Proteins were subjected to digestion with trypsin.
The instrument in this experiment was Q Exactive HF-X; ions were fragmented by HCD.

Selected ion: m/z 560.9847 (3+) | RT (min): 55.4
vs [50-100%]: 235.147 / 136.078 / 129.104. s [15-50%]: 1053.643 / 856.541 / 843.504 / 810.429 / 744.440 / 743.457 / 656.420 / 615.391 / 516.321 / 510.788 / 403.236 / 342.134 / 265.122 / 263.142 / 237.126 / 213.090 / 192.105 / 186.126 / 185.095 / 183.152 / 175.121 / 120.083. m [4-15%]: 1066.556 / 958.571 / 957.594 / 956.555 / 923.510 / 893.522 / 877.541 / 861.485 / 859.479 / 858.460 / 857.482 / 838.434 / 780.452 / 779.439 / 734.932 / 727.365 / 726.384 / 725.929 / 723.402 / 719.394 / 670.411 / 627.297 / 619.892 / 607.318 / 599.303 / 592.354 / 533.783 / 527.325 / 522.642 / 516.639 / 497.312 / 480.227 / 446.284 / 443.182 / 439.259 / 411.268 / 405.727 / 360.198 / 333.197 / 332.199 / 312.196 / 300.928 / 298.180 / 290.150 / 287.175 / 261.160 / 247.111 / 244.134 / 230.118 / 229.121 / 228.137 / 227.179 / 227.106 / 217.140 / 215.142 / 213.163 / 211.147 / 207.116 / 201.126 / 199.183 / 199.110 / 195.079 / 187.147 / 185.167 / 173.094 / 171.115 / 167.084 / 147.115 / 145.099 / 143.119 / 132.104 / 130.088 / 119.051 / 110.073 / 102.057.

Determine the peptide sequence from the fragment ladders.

The precursor at m/z 560.9847, charge 3+, has a neutral mass of 1679.932 Da.

y series, read from the C-terminus, beginning at water plus a proton (19.018):
y1 175.121: +156.103 = R
y2 290.150: +115.029 = D
y3 403.236: +113.086 = L/I
y4 516.321: +113.085 = L/I
y5 615.391: +99.070 = V
y6 744.440: +129.049 = E
y7 843.504: +99.064 = V
y9 1053.643: +210.139 = a gap that could be L/I + P
Last y ion to MH+: 627.30 = a gap, left open

b series read N-terminus first; origin at a proton (1.007):
b2 213.090: +212.083 = a gap that could be D + P
b3 342.134: +129.044 = E
b4 443.182: +101.048 = T
b(n) 838.434: +395.252 = a gap, left open
b(n) 1066.556: +228.122 = a gap that could be D + L/I, or E + V

From b 443.182, y 1053.643 and the neutral mass: 185.12 = a gap that could be G + K

So far the sequence reads [212.083 Da]ET[185.12 Da][210.139 Da]VEVLLDR, with masses in place of the unread parts. L is written for L/I.

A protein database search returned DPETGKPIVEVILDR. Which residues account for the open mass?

DP weighs 212.080, for the gap of 212.083.
GK weighs 185.116, for the gap of 185.12.
PI weighs 210.137, for the gap of 210.139.
Its calculated mass is 1679.909 Da, and the precursor gives 1679.932.

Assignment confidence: 99%
Marked peaks:
y1: 175.121
y2: 290.150
y3: 403.236
y4: 516.321
y5: 615.391
y6: 744.440
y7: 843.504
y9: 1053.643
y9²⁺: 527.325
y12²⁺: 670.411
y13²⁺: 734.932
y14³⁺: 522.642
b2: 213.090
b3: 342.134
b4: 443.182
b8: 838.434
b10: 1066.556
b10²⁺: 533.783
y13-H2O²⁺: 725.929
b2-H2O: 195.079
a2: 185.095
TGK internal: 287.175
PIVE internal: 439.259
imm E: 102.057
Probable co-eluting peptide: TPLSMFLANK (2+, m/z 561.31): y1 147.115, b2 199.110, y2 261.160, b3 312.196, y3 332.199, y5 592.354, y7 810.429, y8 923.510